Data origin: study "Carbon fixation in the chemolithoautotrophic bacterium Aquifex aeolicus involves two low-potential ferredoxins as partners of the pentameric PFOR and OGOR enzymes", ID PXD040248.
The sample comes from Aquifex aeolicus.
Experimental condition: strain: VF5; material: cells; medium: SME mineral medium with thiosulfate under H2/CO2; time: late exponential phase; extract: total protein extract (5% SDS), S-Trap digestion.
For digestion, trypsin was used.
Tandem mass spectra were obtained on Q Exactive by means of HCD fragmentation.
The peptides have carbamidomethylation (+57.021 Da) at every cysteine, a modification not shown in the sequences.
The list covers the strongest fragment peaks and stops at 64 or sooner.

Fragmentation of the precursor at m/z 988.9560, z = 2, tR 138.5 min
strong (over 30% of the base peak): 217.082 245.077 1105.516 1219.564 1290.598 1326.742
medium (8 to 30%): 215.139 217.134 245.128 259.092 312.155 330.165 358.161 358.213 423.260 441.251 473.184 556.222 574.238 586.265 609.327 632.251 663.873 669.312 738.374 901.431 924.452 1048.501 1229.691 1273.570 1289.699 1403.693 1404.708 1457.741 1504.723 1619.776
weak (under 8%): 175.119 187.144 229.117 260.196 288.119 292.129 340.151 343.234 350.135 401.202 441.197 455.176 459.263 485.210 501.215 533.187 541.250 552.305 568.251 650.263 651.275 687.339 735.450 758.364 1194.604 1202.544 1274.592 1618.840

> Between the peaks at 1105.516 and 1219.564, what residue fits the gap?
The interval measures 114.048 and matches asparagine (N), residue mass 114.043.

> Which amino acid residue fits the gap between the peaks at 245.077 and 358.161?
Gap of 113.084 observed, consistent with residue mass 113.084 for leucine or isoleucine (L/I).

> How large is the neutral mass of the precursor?
1975.897 Da, which is the difference m/z − 1.00728 multiplied by 2.

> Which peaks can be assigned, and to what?
260.196 (y_2+); 423.260 (y_3+); 552.305 (y_4+); 609.327 (y_5+); 738.374 (y_6+); 901.431 (y_7+); 1048.501 (y_8+); 1105.516 (y_9+); 1219.564 (y_10+); 1290.598 (y_11+); 1403.693 (y_12+); 1504.723 (y_13+); 1619.776 (y_14+); 245.077 (b_2+); 358.161 (b_3+); 473.184 (b_4+); 574.238 (b_5+); 758.364 (b_7+); 1202.544 (y_10-NH3+); 1273.570 (y_11-NH3+); 340.151 (b_3-H2O+); 455.176 (b_4-H2O+); 556.222 (b_5-H2O+); 669.312 (b_6-H2O+); 217.082 (a_2+); 330.165 (a_3+); 187.144 (internal TL-CO); 215.139 (internal TL); 229.117 (internal LD); 350.135 (internal YEG); 401.202 (internal DTLA); 1404.708 (y_12+ iso1)

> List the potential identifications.
DELDTLANGFYEGEYIK
Confidence in the match: 99%

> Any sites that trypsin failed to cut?
No missed cleavages.

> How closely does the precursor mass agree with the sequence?
The calculated value is m/z 988.9598, and the resulting error is -3.9 ppm.

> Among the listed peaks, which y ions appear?
y2, y3, y4, y5, y6, y7, y8, y9, y10, y11, y12, y13 and y14.